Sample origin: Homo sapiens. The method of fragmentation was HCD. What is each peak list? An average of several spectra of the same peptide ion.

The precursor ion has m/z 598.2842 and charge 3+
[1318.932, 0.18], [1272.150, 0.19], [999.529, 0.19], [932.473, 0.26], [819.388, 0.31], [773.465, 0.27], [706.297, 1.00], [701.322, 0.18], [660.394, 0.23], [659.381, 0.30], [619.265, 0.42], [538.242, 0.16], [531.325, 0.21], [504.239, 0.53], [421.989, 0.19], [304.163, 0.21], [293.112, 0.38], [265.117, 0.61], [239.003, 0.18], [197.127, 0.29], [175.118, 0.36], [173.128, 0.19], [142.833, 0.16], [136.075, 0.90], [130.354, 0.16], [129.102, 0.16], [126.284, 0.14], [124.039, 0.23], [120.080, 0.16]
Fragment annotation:
y(1) +R: 175.12
y(2) +E: 304.16
y(4) +AE: 504.24
y(5) +D: 619.27
y(6) +S: 706.30
y(7) +I: 819.39
y(8) +L: 932.47
Candidate: QIEQM(ox)QSLISDAEER
Reliability: 0.99
Other possibilities: n/a
PTMs: oxidation on M5
Molecular formula: C72H121N21O30S
Calculated mass: 1791.8309 Da
Order not fixed by the main ion series: Q1-S7, A12-E13